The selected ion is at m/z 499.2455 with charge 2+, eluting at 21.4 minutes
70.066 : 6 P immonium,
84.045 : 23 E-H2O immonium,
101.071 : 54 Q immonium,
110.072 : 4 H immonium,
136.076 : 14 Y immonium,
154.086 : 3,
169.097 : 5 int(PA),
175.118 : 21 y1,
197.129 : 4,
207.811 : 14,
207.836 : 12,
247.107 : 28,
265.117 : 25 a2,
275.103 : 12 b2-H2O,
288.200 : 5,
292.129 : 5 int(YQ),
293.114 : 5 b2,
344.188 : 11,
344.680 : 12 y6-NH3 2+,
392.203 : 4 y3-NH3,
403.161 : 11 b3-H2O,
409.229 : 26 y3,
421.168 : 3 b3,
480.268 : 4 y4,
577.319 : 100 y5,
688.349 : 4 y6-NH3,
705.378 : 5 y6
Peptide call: EYQPAPHR (confident)
Mods: none
Formula: C44H64N14O13
Theoretical neutral mass: 996.4777 Da
Precursor error: -1.3 ppm
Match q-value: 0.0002
Protein: UDP-N-acetylmuramoylalanine--D-glutamate ligase (murD, A0A9R0P231)
Organism: Amycolatopsis mediterranei

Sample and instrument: The sample was prepared from Amycolatopsis mediterranei S699. Sample conditions: material: cells. The protease used was trypsin. Spectrometer: Q Exactive.